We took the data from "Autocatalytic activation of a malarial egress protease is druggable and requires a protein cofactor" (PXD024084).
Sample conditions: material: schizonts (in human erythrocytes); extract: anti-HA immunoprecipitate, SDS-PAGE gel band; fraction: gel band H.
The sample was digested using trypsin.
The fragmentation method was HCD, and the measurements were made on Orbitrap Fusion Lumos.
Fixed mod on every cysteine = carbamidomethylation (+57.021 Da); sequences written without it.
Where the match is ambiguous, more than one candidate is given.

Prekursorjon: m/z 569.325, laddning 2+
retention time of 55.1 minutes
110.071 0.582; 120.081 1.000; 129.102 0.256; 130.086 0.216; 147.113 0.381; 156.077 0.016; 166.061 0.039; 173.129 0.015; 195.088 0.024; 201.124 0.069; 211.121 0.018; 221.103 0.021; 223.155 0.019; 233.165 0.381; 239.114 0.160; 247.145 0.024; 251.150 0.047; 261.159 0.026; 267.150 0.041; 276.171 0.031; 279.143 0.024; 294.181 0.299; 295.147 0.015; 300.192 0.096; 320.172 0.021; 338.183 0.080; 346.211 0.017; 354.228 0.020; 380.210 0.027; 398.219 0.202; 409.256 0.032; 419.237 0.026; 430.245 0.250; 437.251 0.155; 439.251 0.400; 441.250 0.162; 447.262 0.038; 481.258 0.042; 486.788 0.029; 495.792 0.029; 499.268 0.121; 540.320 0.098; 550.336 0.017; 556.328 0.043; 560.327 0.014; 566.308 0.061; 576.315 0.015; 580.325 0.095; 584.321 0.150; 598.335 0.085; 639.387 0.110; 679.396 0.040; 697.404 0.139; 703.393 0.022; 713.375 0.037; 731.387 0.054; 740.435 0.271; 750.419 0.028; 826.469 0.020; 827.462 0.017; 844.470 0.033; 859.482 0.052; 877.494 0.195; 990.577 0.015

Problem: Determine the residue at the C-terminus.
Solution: Residue: lysine (K).

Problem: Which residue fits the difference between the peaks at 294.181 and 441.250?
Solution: The gap comes to 147.069. The residue that fits is phenylalanine (F), residue mass 147.068.

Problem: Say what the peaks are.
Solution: {"147.113": "y1", "294.181": "y2", "441.250": "y3", "540.320": "y4", "639.387": "y5", "740.435": "y6", "877.494": "y7", "439.251": "y7++", "990.577": "y8", "495.792": "y8++", "261.159": "b2", "398.219": "b3", "499.268": "b4", "598.335": "b5", "697.404": "b6", "844.470": "b7", "129.102": "y1-H2O", "130.086": "y1-NH3", "276.171": "y2-H2O", "859.482": "y7-H2O", "430.245": "y7-H2O++", "486.788": "y8-H2O++", "380.210": "b3-H2O", "481.258": "b4-H2O", "580.325": "b5-H2O", "679.396": "b6-H2O", "826.469": "b7-H2O", "233.165": "a2", "560.327": "p-H2O++", "173.129": "internal TV-CO", "201.124": "internal TV", "211.121": "internal HT-CO", "221.103": "internal HT-H2O", "223.155": "internal IH-CO", "239.114": "internal HT", "247.145": "internal VF", "251.150": "internal IH", "267.150": "internal FF-CO", "295.147": "internal FF", "300.192": "internal TVV", "320.172": "internal HTV-H2O", "338.183": "internal HTV", "346.211": "internal VVF", "437.251": "internal HTVV", "447.262": "internal TVVF", "110.071": "imm. H", "120.081": "imm. F"}

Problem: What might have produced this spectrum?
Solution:
#1 FIHTVVFFK 99%

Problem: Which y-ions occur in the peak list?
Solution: y1, y2, y3, y4, y5, y6, y7 and y8.

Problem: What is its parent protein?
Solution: Serine-repeat antigen protein 6 (SERA6, Q9TY96), residues 861 to 869.